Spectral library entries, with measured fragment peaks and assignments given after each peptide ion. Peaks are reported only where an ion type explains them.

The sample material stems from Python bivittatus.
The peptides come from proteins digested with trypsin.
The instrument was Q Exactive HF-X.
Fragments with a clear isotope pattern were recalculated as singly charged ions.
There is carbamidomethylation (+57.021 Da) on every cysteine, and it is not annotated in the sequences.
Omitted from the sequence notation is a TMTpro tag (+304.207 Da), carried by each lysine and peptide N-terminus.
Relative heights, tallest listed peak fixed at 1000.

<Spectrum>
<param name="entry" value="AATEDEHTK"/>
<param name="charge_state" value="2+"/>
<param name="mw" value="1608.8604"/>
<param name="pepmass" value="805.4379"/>
<x>305.214 348.257 376.251 447.288 451.320 548.336 552.368 671.416 677.380 689.426 792.406 800.458 818.468 893.452 921.448 933.494 1030.511 1058.507 1062.536 1159.553 1163.586 1234.622 1609.867</x>
<ab>38 16 89 48 89 29 113 12 27 84 133 29 70 16 89 31 24 73 22 41 36 69 1000</ab>
<label>"intact tag" "a1" "b1" "b2" "y1" "b3" "y2" "y3-H2O" "b4" "y3" "b5" "y4-H2O" "y4" "a6" "b6" "y5" "a7" "b7" "y6" "b8" "y7" "y8" "precursor"</label>
</Spectrum>
Probability correct: 99%

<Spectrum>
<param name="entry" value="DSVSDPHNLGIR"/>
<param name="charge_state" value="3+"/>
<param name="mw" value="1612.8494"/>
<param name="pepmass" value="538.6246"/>
<x>110.072 158.092 175.119 207.124 228.134 235.119 252.109 285.156 328.198 345.224 349.162 420.241 458.308 479.278 489.263 507.274 555.325 572.352 578.346 606.341 675.362 692.383 693.374 709.410 720.378 789.437 790.390 806.463 808.401 921.492 1008.522</x>
<ab>404 49 189 135 29 377 75 36 37 116 49 167 203 32 31 264 111 815 59 104 56 69 69 1000 45 47 54 685 629 25 44</ab>
<label>"immonium H" "y1-NH3" "y1" "PH-CO internal" "NL internal" "PH internal" "HN internal" "NLG internal" "y3-NH3" "y3" "PHN internal" "b1" "y4" "a2" "b2-H2O" "b2" "y5-NH3" "y5" "a3" "b3" "b4-H2O" "y6-NH3" "b4" "y6" "b11^2" "y7-NH3" "b5-H2O" "y7" "b5" "y8" "y9"</label>
</Spectrum>
Probability correct: 99%